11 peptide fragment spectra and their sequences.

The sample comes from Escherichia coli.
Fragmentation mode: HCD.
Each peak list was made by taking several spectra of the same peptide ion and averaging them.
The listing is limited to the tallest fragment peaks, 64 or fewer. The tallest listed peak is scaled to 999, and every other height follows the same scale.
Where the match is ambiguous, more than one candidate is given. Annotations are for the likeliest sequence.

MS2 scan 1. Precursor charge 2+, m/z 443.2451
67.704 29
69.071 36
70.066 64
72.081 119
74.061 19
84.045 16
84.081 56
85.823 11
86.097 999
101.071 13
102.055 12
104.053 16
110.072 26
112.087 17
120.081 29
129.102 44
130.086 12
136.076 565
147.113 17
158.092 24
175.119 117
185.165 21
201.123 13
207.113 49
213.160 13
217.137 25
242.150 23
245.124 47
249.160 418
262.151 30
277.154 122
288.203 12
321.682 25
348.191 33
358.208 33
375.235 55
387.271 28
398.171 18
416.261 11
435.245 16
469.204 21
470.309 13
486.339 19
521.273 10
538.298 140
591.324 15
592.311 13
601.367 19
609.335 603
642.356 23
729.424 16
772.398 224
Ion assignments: 175.119 = y1 | 262.151 = y2 | 375.235 = y3 | 538.298 = y4 | 609.335 = y5 | 772.398 = y6 | 277.154 = b2 | 348.191 = b3 | 158.092 = y1-NH3 | 245.124 = y2-NH3 | 358.208 = y3-NH3 | 521.273 = y4-NH3 | 591.324 = y5-H2O | 592.311 = y5-NH3 | 249.160 = a2 | 201.123 = internal LS | 398.171 = internal YAY | 86.097 = Imm-L/I | 112.087 = Imm-R-NH3 | 136.076 = Imm-Y
Candidate peptides:
#1 IYAYLSR: 99%

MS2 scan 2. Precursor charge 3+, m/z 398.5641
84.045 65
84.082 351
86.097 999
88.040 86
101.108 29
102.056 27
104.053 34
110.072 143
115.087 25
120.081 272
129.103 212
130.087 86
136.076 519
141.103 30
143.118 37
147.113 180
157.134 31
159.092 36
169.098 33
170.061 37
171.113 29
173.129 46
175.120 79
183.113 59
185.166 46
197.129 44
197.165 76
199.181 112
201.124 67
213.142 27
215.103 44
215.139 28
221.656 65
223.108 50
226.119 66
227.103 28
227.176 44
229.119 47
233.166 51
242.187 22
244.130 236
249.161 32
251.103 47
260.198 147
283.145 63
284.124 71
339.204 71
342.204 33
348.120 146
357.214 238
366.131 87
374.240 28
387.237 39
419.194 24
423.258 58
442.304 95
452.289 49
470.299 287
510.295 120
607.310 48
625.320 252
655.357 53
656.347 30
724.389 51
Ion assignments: 147.113 = y1 | 260.198 = y2 | 423.258 = y3 | 510.295 = y4 | 625.320 = y5 | 724.389 = y6 | 244.130 = b2 | 357.214 = b3 | 470.299 = b4 | 129.103 = y1-H2O | 130.087 = y1-NH3 | 242.187 = y2-H2O | 607.310 = y5-H2O | 226.119 = b2-H2O | 227.103 = b2-NH3 | 339.204 = b3-H2O | 452.289 = b4-H2O | 101.108 = a1 | 442.304 = a4 | 199.181 = internal LI-CO | 201.124 = internal DL-CO | 215.103 = internal VD | 223.108 = internal SY-CO | 227.176 = internal LI | 229.119 = internal DL | 251.103 = internal SY | 342.204 = internal DLI | 348.120 = internal DSY-H2O | 366.131 = internal DSY | 84.082 = Imm-K-NH3 | 86.097 = Imm-L/I | 88.040 = Imm-D | 136.076 = Imm-Y
Candidate peptides:
#1 KDLIVDSYIK: 99%

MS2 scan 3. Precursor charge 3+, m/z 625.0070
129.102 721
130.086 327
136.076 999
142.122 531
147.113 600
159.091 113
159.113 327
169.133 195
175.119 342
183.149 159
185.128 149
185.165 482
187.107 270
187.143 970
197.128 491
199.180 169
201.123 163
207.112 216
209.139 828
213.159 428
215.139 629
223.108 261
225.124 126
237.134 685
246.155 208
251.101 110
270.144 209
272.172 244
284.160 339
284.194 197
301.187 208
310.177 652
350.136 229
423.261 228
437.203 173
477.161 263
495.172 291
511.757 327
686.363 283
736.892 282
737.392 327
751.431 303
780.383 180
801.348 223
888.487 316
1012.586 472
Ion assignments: 147.113 = y1 | 310.177 = y2 | 423.261 = y3 | 751.431 = y7 | 888.487 = y8 | 686.363 = y13 2+ | 736.892 = y14 2+ | 215.139 = b2 | 129.102 = y1-H2O | 130.086 = y1-NH3 | 197.128 = b2-H2O | 284.160 = b3-H2O | 187.143 = a2 | 284.194 = internal AVI | 136.076 = Imm-Y | 737.392 = y14 2+ isotope
Candidate peptides:
#1 ITSVTGPN(deam)TLHGTAVIYK: 90%

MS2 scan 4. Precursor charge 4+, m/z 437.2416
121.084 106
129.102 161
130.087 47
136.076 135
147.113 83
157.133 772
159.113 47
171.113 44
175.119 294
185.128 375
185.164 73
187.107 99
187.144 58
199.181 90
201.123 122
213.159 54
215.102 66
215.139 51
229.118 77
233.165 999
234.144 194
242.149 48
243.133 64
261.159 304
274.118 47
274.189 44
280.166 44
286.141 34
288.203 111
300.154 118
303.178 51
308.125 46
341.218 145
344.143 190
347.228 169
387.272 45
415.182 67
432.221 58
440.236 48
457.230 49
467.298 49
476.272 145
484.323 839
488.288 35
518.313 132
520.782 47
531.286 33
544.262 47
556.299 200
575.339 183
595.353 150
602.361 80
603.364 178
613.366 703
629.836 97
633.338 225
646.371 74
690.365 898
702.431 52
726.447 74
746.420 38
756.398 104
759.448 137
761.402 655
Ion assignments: 175.119 = y1 | 432.221 = y3 | 531.286 = y4 | 756.398 = y6 | 520.782 = y8 2+ | 556.299 = y9 2+ | 629.836 = y10 2+ | 213.159 = b2 | 341.218 = b3 | 488.288 = b4 | 185.164 = a2
Candidate peptides:
#1 IVQFFAQRPQVQER: 90%

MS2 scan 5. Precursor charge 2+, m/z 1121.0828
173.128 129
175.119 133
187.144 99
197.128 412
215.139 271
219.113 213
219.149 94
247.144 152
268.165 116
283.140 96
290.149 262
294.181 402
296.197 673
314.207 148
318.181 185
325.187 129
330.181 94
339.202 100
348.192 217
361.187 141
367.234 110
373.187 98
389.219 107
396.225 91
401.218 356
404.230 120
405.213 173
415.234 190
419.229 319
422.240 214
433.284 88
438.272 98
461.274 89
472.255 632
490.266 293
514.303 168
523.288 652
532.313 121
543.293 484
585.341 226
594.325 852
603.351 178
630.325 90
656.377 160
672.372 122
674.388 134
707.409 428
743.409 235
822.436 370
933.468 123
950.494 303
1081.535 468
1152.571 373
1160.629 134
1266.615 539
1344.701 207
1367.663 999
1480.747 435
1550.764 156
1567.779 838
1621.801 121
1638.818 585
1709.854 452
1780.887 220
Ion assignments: 294.181 = y2 | 422.240 = y3 | 523.288 = y4 | 594.325 = y5 | 707.409 = y6 | 822.436 = y7 | 950.494 = y8 | 1081.535 = y9 | 1152.571 = y10 | 1266.615 = y11 | 1367.663 = y12 | 1480.747 = y13 | 1567.779 = y14 | 1638.818 = y15 | 1709.854 = y16 | 1780.887 = y17 | 215.139 = b2 | 314.207 = b3 | 461.274 = b4 | 532.313 = b5 | 603.351 = b6 | 674.388 = b7 | 1160.629 = b12 | 404.230 = y3-H2O | 405.213 = y3-NH3 | 933.468 = y8-NH3 | 1550.764 = y14-NH3 | 1621.801 = y15-NH3 | 197.128 = b2-H2O | 296.197 = b3-H2O | 514.303 = b5-H2O | 585.341 = b6-H2O | 656.377 = b7-H2O | 743.409 = b8-H2O | 187.144 = a2 | 433.284 = a4 | 219.113 = internal FA | 219.149 = internal VF-CO | 247.144 = internal VF | 290.149 = internal FAA | 318.181 = internal VFA | 330.181 = internal TVF-H2O | 348.192 = internal TVF | 361.187 = internal FAAA | 389.219 = internal VFAA | 419.229 = internal TVFA
Candidate peptides:
#1 ITVFAAASLTNAMQDIATQFK: 99%

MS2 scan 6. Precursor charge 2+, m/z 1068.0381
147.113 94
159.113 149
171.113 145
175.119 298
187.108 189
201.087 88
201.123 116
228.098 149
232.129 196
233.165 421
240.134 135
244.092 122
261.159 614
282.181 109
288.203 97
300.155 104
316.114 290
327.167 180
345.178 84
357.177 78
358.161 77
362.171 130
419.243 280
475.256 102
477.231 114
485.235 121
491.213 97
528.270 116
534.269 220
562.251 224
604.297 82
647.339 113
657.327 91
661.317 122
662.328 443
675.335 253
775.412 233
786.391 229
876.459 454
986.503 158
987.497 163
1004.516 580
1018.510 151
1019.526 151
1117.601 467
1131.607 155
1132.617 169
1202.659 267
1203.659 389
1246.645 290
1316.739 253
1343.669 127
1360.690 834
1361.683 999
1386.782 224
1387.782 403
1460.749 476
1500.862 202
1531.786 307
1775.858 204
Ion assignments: 175.119 = y1 | 288.203 = y2 | 419.243 = y3 | 534.269 = y4 | 662.328 = y5 | 775.412 = y6 | 876.459 = y7 | 1004.516 = y8 | 1117.601 = y9 | 1246.645 = y10 | 1361.683 = y11 | 1460.749 = y12 | 1531.786 = y13 | 1775.858 = y15 | 261.159 = b2 | 475.256 = b4 | 604.297 = b5 | 675.335 = b6 | 986.503 = y8-H2O | 987.497 = y8-NH3 | 657.327 = b6-H2O | 233.165 = a2 | 647.339 = a6 | 171.113 = internal AV | 201.087 = internal EA | 244.092 = internal QD | 300.155 = internal EAV | 316.114 = internal DEA | 357.177 = internal IQD | 358.161 = internal N(deam)EL | 362.171 = internal FVD | 491.213 = internal FVDE
Candidate peptides:
#1 IFVDEAVN(deam)ELQTIQDMLR: 99%

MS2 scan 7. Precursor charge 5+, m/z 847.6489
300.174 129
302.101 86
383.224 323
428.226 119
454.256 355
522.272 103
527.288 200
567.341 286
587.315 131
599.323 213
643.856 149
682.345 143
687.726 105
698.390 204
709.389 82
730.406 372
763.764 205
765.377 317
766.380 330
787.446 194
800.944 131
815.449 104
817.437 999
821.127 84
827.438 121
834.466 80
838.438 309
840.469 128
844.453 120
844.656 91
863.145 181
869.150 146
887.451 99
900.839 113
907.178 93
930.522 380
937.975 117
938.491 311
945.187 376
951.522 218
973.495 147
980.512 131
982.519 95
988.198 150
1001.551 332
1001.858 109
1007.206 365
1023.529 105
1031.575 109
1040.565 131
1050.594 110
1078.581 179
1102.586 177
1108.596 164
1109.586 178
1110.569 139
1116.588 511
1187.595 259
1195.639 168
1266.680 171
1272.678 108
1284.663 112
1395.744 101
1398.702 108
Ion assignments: 454.256 = y4 | 567.341 = y5 | 730.406 = y6 | 817.437 = y7 | 930.522 = y8 | 1001.551 = y9 | 1116.588 = y10 | 1272.678 = y12 | 887.451 = y17 2+ | 937.975 = y18 2+ | 973.495 = y19 2+ | 587.315 = b10 2+ | 643.856 = b11 2+ | 800.944 = b13 2+ | 687.726 = b17 3+ | 763.764 = b19 3+ | 787.446 = b20 3+ | 821.127 = b21 3+ | 869.150 = b23 3+ | 945.187 = b25 3+ | 988.198 = b26 3+ | 1007.206 = b27 3+ | 1078.581 = b29 3+ | 599.323 = y11-H2O 2+ | 840.469 = b14-H2O 2+ | 300.174 = internal LW | 302.101 = internal DEG
Candidate peptides:
#1 ITLVDRNHSHLWKPLLHEVATGSLDEGVDALSYLAHAR: 99%

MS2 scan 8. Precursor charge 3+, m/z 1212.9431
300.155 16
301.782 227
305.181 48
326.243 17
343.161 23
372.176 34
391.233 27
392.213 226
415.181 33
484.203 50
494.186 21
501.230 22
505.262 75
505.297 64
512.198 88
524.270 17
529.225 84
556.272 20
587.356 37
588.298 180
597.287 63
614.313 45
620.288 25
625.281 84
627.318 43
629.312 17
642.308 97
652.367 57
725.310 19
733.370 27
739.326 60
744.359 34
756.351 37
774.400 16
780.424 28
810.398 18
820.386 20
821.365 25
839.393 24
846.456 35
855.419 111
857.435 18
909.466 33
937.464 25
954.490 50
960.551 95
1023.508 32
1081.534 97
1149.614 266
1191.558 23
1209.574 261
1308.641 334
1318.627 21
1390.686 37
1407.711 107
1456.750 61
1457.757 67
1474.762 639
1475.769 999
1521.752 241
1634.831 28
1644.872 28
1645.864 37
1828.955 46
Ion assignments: 960.551 = y9 | 774.400 = y14 2+ | 1644.872 = y15 | 1828.955 = y17 | 1390.686 = y25 2+ | 326.243 = b3 | 744.359 = b6 | 857.435 = b7 | 954.490 = b8 | 846.456 = y8-NH3 | 1645.864 = y15 isotope
Candidate peptides:
#1 IVLEEC(cam)LPNQQQNQNPSPC(cam)AEVKPNAGYVVLK: 90%

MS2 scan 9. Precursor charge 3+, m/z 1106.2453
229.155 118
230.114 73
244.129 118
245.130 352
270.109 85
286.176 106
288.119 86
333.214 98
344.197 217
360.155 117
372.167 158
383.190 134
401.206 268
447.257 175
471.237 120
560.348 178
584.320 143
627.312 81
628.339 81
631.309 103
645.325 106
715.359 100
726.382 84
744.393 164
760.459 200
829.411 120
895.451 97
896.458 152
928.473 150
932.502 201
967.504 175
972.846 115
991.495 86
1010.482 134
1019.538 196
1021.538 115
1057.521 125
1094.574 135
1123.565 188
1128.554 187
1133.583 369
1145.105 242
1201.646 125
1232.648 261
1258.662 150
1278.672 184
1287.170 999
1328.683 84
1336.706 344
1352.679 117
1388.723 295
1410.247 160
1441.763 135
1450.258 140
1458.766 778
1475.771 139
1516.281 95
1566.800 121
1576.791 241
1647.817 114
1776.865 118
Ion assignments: 333.214 = y3 | 447.257 = y4 | 760.459 = y7 | 932.502 = y9 | 1019.538 = y10 | 1133.583 = y11 | 1232.648 = y12 | 1475.771 = y15 | 1094.574 = y20 2+ | 1145.105 = y21 2+ | 1201.646 = y22 2+ | 1258.662 = y23 2+ | 1287.170 = y24 2+ | 1336.706 = y25 2+ | 1410.247 = y26 2+ | 1458.766 = y27 2+ | 1516.281 = y28 2+ | 1566.800 = y29 2+ | 286.176 = b3 | 401.206 = b4 | 645.325 = b6 | 744.393 = b7 | 229.155 = y2-NH3 | 1450.258 = y27-NH3 2+ | 383.190 = b4-H2O | 627.312 = b6-H2O | 726.382 = b7-H2O | 244.129 = internal SGV | 245.130 = internal PF | 270.109 = internal ATD-H2O | 288.119 = internal ATD | 344.197 = internal PFV | 360.155 = internal DPF | 628.339 = internal PFVGNL
Candidate peptides:
#1 IATDPFVGNLTFFRVYSGVVNSGDTVLNSVK: 99%

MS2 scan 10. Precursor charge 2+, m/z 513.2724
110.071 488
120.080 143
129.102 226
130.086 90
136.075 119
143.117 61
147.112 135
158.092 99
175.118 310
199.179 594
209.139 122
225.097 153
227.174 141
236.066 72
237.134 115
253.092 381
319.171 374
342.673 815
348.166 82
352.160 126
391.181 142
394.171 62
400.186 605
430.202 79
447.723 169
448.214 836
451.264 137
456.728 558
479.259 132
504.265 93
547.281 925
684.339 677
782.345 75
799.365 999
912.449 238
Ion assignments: 175.118 = y1 | 319.171 = y3 | 448.214 = y4 | 547.281 = y5 | 684.339 = y6 | 342.673 = y6 2+ | 799.365 = y7 | 400.186 = y7 2+ | 912.449 = y8 | 456.728 = y8 2+ | 227.174 = b2 | 479.259 = b4 | 158.092 = y1-NH3 | 430.202 = y4-H2O | 782.345 = y7-NH3 | 391.181 = y7-H2O 2+ | 447.723 = y8-H2O 2+ | 199.179 = a2 | 451.264 = a4 | 504.265 = precursor-H2O 2+ | 209.139 = internal HV-CO | 225.097 = internal DH-CO | 237.134 = internal HV | 253.092 = internal DH | 352.160 = internal DHV | 110.071 = Imm-H
Candidate peptides:
#1 ILDHVEGSR: 99%

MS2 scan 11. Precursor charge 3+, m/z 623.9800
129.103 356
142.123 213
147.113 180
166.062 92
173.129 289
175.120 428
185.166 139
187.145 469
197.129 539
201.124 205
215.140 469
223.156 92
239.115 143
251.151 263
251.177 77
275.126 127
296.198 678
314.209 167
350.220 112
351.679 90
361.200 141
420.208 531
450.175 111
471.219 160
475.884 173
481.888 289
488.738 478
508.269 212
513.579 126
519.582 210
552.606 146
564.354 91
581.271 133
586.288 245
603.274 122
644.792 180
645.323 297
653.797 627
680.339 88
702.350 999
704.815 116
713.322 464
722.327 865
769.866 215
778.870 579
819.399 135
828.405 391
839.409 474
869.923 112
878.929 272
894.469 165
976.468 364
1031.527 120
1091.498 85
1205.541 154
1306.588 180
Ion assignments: 175.120 = y1 | 361.200 = y2 | 508.269 = y3 | 645.323 = y4 | 702.350 = y5 | 351.679 = y5 2+ | 839.409 = y6 | 420.208 = y6 2+ | 976.468 = y7 | 488.738 = y7 2+ | 1091.498 = y8 | 1205.541 = y9 | 603.274 = y9 2+ | 1306.588 = y10 | 653.797 = y10 2+ | 722.327 = y11 2+ | 778.870 = y12 2+ | 519.582 = y12 3+ | 828.405 = y13 2+ | 552.606 = y13 3+ | 878.929 = y14 2+ | 586.288 = y14 3+ | 215.140 = b2 | 314.209 = b3 | 564.354 = b5 | 894.469 = b8 | 1031.527 = b9 | 644.792 = y10-H2O 2+ | 713.322 = y11-H2O 2+ | 769.866 = y12-H2O 2+ | 819.399 = y13-H2O 2+ | 869.923 = y14-H2O 2+ | 197.129 = b2-H2O | 296.198 = b3-H2O | 187.145 = a2 | 173.129 = internal TV-CO | 201.124 = internal TV | 223.156 = internal LH-CO | 239.115 = internal HT | 251.151 = internal LH | 275.126 = internal HH | 350.220 = internal VLH | 471.219 = internal HFW
Candidate peptides:
#1 ITVLHTNDHHGHFWR: 99%